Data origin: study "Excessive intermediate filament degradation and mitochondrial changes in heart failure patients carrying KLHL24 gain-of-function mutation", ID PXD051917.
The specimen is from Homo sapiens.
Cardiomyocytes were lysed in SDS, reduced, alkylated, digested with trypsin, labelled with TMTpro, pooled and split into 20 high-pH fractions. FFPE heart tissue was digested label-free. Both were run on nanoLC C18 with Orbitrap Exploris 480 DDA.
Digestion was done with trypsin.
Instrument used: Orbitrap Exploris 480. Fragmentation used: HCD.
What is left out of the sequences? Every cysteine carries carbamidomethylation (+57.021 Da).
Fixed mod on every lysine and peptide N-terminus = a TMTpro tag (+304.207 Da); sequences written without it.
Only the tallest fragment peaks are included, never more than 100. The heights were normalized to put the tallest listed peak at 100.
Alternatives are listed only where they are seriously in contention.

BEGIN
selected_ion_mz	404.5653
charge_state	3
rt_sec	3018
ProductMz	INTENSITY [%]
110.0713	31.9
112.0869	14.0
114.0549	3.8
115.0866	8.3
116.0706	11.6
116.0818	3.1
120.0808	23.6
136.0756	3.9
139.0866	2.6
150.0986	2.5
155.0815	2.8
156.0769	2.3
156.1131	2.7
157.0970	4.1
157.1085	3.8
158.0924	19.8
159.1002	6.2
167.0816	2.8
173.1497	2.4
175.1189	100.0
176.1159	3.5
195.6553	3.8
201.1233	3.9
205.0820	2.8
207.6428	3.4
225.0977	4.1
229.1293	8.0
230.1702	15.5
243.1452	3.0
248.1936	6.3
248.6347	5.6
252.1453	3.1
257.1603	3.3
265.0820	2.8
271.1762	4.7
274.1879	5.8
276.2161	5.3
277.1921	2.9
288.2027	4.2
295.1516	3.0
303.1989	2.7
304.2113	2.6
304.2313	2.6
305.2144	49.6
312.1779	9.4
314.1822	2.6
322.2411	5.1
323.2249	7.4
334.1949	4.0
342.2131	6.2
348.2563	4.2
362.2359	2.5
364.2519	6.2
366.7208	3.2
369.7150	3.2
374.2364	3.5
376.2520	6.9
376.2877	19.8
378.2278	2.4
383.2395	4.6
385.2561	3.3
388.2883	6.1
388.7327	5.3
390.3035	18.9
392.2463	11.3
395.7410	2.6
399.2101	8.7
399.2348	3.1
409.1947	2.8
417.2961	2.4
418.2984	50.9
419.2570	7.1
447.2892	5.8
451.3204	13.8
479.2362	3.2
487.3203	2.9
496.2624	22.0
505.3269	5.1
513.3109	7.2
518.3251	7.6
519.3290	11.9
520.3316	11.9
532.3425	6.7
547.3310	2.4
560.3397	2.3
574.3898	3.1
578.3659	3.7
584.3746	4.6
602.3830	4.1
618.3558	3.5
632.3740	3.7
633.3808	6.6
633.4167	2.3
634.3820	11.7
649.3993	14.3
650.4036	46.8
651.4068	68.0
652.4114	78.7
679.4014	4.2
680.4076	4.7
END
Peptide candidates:
  IPSNPSHR, 99%
Molecular formula: C46[13C]7H87N15[15N]2O15; Monoisotopic mass: 1210.6743 Da; Error: -0.2 ppm; Cleavages seen: 6 of 7; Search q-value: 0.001; Organism: Homo sapiens; Residues the ladder does not order: P2-S3
Peak labels:
175.12	y1
312.18	y2
399.21	y3
496.26	y4
248.63	y4^2
418.30	b1
602.38	b3
157.11	y1-H2O
158.09	y1-NH3
295.15	y2-NH3
479.24	y4-NH3
584.37	b3-H2O
390.30	a1
574.39	a3
110.07	imm. H
112.09	imm. R-NH3
305.21	cleaved tag